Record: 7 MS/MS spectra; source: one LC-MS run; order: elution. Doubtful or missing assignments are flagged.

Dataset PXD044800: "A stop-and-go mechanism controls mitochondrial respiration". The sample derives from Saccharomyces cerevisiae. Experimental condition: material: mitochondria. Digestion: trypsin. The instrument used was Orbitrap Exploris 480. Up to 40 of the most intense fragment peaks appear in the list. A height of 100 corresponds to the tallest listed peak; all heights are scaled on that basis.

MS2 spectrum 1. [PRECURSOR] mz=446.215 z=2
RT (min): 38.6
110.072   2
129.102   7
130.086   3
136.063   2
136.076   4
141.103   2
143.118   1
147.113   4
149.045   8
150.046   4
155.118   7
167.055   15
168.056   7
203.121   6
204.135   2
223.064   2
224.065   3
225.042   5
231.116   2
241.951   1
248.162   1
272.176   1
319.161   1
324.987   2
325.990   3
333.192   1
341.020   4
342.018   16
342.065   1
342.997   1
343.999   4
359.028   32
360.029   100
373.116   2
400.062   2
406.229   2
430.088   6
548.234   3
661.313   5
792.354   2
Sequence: VMLNDN(deam)GK
ID confidence: 90%
Formula: C36H62N10O14S
Bonds covered: 6 of 7
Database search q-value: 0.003
Residues whose order the peaks leave open: N4-D5
Matched peaks:
y1-H2O	129.10
y1-NH3	130.09
y1	147.11
a2	203.12
y2	204.14
b2	231.12
y3	319.16
y5	548.23
y6	661.31
y7	792.35

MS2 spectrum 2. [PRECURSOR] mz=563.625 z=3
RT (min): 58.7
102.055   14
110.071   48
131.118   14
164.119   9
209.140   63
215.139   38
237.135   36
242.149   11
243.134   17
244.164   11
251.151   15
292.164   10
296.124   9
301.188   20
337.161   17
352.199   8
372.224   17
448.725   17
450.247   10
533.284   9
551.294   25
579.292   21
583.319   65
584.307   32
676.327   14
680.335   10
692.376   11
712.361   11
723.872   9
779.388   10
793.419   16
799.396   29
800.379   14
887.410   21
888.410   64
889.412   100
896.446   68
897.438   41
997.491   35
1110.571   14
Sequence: LQ(deam)AQHLTPSEPNAGPK
ID confidence: 95%
Formula: C73H117N21O25
Bonds covered: 10 of 15
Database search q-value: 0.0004
Residues whose order the peaks leave open: L1-Q2, A3-H5, P11-N12, P15-K16
Matched peaks:
immonium E	102.06
immonium H	110.07
a2	215.14
b2	243.13
y2	244.16
HL internal	251.15
y6++	292.16
y3	301.19
AQH internal	337.16
HLT internal	352.20
y4	372.22
y9++	448.73
AQHL internal	450.25
a5	551.29
b5	579.29
y6	583.32
b6	692.38
y7	712.36
y14++	723.87
y15-H2O++	779.39
b7	793.42
y8	799.40
y9	896.45
y10	997.49
y11	1110.57

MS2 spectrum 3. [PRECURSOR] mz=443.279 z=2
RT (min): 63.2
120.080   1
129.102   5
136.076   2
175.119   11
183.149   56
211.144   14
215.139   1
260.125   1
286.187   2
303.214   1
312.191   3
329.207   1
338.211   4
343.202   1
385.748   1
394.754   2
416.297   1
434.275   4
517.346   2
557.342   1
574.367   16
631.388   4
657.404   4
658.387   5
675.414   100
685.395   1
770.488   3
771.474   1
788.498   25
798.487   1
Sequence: PITGTIKR
ID confidence: 99%
Formula: C39H72N12O11
Bonds covered: 7 of 7
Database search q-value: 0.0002
Residues whose order the peaks leave open: none
Matched peaks:
y1	175.12
a2	183.15
b2	211.14
IT internal	215.14
TGT internal	260.13
y2-NH3	286.19
y2	303.21
b3	312.19
y6-H2O++	329.21
y6++	338.21
y7-H2O++	385.75
y7++	394.75
y3	416.30
precursor-H2O++	434.28
y4	517.35
y5-NH3	557.34
y5	574.37
y6-H2O	657.40
y6-NH3	658.39
y6	675.41
y7-H2O	770.49
y7-NH3	771.47
y7	788.50

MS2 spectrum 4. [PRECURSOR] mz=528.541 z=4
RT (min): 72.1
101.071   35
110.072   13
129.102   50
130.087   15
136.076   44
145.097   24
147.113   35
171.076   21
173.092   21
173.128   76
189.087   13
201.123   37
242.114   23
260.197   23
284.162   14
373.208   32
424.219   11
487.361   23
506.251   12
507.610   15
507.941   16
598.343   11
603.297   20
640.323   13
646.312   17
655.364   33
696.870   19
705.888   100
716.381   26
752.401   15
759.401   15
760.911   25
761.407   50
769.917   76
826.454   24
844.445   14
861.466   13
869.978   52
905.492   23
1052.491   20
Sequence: LSTASIQTNERPNPDKVLK
ID confidence: 99%
Formula: C90H155N27O31
Bonds covered: 11 of 18
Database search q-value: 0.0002
Residues whose order the peaks leave open: L1-S2, E10-D15, K16-V17
Matched peaks:
immonium Q	101.07
y1-H2O	129.10
y1-NH3	130.09
TA-CO internal	145.10
y1	147.11
ST-H2O internal	171.08
TA internal	173.09
a2	173.13
ST internal	189.09
b2	201.12
y2	260.20
b3-H2O	284.16
b4	373.21
y4	487.36
y10++	598.34
y11++	655.36
y12++	705.89
y13-H2O++	760.91
y13-NH3++	761.41
y13++	769.92
y14++	826.45
y15-NH3++	861.47
y15++	869.98
y16++	905.49

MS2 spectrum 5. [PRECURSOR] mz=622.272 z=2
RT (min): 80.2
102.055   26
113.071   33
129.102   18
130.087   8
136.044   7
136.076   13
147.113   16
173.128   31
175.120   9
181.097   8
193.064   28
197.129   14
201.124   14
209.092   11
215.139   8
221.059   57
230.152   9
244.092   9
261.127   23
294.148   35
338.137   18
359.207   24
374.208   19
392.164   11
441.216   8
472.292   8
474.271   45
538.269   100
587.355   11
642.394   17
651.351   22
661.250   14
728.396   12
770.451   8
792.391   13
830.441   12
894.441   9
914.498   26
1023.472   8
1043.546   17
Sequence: GM(diox)ENELPFM(ox)K
ID confidence: 85%
Alternative assignments: another sequence or form (15%)
Formula: C52H82N12O19S2
Bonds covered: 7 of 9
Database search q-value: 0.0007
Residues whose order the peaks leave open: G1-M2, N4-E5
Matched peaks:
immonium E	102.06
y1-H2O	129.10
y1-NH3	130.09
y1	147.11
a2	193.06
b2	221.06
y2-CH4SO	230.15
y2	294.15
PFM(ox) internal	392.16
y3	441.22
y4-CH4SO	474.27
y4	538.27
y5-CH4SO	587.36
y5	651.35
y7-CH4SO	830.44
y7	894.44
y8	1023.47

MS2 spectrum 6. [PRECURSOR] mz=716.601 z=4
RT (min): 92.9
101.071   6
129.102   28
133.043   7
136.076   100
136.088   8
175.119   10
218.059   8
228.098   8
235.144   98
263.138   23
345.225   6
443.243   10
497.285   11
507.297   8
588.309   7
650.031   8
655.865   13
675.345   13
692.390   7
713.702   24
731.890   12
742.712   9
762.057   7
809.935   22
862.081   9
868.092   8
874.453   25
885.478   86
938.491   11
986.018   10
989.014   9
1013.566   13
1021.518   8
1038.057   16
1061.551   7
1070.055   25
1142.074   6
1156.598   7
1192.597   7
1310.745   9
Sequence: YVGC(cam)TGSPAGSHTIM(diox)WLKPTVNEVAR
ID confidence: 25%
Alternative assignments: YVGC(cam)TGSPAGSHTIMW(diox)LKPTVNEVAR (15%); another sequence or form (60%)
Matched peaks for the first candidate:
immonium C(cam)	133.04
immonium Y	136.08
y1	175.12
GC(cam) internal	218.06
a2	235.14
b2	263.14
y3	345.23
y8++	443.24
y9++	507.30
y5	588.31
y19+++	713.70
y20+++	742.71
y8	885.48
y17++	986.02
y9	1013.57
y18++	1021.52
y19-NH3++	1061.55
y19++	1070.06
y21++	1142.07
y22++	1192.60

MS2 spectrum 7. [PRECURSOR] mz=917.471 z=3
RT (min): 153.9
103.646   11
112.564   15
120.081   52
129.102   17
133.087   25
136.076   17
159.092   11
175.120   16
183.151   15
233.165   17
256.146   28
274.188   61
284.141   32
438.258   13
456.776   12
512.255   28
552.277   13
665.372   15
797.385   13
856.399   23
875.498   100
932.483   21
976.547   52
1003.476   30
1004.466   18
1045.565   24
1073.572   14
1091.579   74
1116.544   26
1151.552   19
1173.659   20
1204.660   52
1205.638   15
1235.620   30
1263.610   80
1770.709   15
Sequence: IFNEGTH(cam)FIFPWLDTPIIYDVR
ID confidence: 40%
Alternative assignments: (cam)-IFNEGTHFIFPWLDTPIIYDVR (25%); IFNE(cam)GTHFIFPWLDTPIIYDVR (5%); another sequence or form (30%)
Matched peaks for the first candidate:
immonium F	120.08
immonium Y	136.08
immonium W	159.09
y1	175.12
a2	233.17
PW-CO internal	256.15
y2	274.19
PW internal	284.14
y7++	438.26
PWLD internal	512.26
y4	552.28
y5	665.37
b7	856.40
y7	875.50
y8	976.55
b8	1003.48
y9-H2O	1073.57
y9	1091.58
b9	1116.54
y10	1204.66
a10	1235.62
b10	1263.61